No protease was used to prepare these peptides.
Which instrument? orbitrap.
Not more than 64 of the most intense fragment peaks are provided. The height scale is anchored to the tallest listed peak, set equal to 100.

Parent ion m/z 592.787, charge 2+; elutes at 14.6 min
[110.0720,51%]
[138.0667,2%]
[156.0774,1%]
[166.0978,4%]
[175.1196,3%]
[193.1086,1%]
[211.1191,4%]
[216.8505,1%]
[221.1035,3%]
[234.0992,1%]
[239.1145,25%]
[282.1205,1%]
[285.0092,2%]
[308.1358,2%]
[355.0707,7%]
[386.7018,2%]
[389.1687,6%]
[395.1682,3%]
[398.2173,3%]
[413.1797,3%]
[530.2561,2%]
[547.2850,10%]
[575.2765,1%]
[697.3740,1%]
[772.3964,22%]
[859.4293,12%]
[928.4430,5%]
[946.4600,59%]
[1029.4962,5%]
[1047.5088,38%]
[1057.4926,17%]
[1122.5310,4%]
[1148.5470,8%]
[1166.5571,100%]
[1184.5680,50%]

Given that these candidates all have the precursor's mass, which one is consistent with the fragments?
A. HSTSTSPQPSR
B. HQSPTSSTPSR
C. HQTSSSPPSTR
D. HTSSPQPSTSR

Pick D, HTSSPQPSTSR. Per candidate, the matched b and y ions number 6 for A, 3 for B, 2 for C and 9 for D.

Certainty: firm, 99%
Identified fragments:
* 110.07 = Imm-H
* 175.12 = y1
* 211.12 = a2
* 221.10 = b2-H2O
* 239.11 = b2
* 308.14 = b3-H2O
* 386.70 = y7++
* 395.17 = b4-H2O
* 413.18 = b4
* 530.26 = y5-NH3
* 547.29 = y5
* 772.40 = y7
* 859.43 = y8
* 928.44 = y9-H2O
* 946.46 = y9
* 1029.50 = y10-H2O
* 1047.51 = y10
* 1184.57 = p